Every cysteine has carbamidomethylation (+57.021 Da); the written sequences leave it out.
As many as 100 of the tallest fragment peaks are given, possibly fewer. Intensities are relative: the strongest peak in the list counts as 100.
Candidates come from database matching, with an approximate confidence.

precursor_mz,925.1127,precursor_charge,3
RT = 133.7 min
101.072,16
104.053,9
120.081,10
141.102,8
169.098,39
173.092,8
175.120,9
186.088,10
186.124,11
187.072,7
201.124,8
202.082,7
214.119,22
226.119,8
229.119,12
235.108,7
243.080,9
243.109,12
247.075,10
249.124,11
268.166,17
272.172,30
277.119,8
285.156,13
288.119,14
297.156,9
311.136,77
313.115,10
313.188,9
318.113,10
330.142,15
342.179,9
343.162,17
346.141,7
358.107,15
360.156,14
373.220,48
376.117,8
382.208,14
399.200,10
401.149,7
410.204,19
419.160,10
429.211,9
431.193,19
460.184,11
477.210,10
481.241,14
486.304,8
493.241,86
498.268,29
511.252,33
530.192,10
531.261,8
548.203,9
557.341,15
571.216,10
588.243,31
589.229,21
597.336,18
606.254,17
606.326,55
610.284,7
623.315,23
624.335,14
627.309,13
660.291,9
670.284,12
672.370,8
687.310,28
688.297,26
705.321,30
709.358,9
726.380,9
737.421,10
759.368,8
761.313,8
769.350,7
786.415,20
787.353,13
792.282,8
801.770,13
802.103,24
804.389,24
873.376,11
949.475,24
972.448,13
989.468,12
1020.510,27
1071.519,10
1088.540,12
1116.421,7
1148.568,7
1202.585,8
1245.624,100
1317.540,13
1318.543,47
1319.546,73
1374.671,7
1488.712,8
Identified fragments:
175.120,y(1) +R
272.172,y(2) +P
373.220,y(3) +T
486.304,y(4) +I
557.341,y(5) +A
672.370,y(6) +D
786.415,y(7) +N
949.475,y(8) +Y
1020.510,y(9) +A
1148.568,y(10) +Q
1245.624,y(11) +P
623.315,y(11)++
1374.671,y(12) +E
1488.712,y(13) +N
311.136,b(3) +[-17.0265]-QAQ
410.204,b(4) +V
511.252,b(5) +T
624.335,b(6) +L
737.421,b(7) +I
493.241,b(5)-H2O
606.326,b(6)-H2O
382.208,a(4)
288.119,DAT internal
297.156,PQA internal
477.210,QAYN internal
101.072,Q immonium
Peptide: [-17.0265]-QAQVTLIDATTCNEPQAYNDAITPR [99%]
Calculated monoisotopic mass: 2772.3025 Da; Error: +5.0 ppm; Bonds covered: 18 of 24; Source protein: Transmembrane protease serine 11E (TMPRSS11E, Q9UL52); Species: Homo sapiens

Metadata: Source species: Homo sapiens. The proteins had been digested by trypsin. Fragmentation technique: HCD.